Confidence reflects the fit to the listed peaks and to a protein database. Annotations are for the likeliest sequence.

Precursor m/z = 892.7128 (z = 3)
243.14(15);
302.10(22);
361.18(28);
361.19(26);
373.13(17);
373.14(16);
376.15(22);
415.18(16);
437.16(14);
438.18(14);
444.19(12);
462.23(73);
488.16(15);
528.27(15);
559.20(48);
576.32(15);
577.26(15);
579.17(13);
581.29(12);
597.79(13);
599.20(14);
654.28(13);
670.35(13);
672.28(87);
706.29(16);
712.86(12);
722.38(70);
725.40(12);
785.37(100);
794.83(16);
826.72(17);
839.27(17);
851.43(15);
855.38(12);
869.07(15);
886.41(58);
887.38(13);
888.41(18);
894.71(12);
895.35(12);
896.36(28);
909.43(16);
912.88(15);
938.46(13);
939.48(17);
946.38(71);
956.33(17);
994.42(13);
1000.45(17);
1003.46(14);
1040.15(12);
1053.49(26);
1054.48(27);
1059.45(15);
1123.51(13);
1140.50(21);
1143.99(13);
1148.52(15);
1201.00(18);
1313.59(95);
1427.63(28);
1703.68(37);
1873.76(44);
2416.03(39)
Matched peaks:
  302.10 b3
  361.18 y3
  373.13 b4
  376.15 DPY internal
  462.23 y4
  559.20 b6
  672.28 b7
  706.29 y12-NH3++
  722.38 y6
  785.37 b8
  794.83 y13++
  851.43 y7
  886.41 b9
  938.46 y8
  946.38 y16++
  994.42 y17-NH3++
  1053.49 y9
  1143.99 y20-NH3++
  1313.59 y11
  1703.68 y14
  1873.76 y16-H2O
Interpretation: DADAADLITSDC[Carbamidomethyl]DPYDSEFITGER 0.99
Elemental formula: C111H166N28O47S
Error: -0.6 ppm
Share of listed intensity explained: 56%
Cleavages seen: 15 of 23
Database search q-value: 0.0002
Source protein: Isocitrate lyase (aceA, P0A9G6)
Protein positions: 234-257
Protein's organism: Escherichia coli
Precursor neutral mass: 2675.117 Da
Cleavage: one end was not made by the enzyme
Order taken from the database: D1-D3, A5-D6, C12-D13, P14-Y15, F19-I20, G22-R24

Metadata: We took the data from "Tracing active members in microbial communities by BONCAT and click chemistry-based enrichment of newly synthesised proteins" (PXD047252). The study covers Saccharomyces cerevisiae and Escherichia coli str. K-12 substr. W3110. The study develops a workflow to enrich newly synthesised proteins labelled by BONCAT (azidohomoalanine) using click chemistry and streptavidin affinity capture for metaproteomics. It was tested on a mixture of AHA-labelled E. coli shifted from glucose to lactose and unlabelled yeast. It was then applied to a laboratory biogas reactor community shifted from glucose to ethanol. Sample details: extract: newly synthesised protein eluate (amino acid-blocked streptavidin beads). Cleaved with trypsin. The instrument was Bruker Daltonics timsTOF series.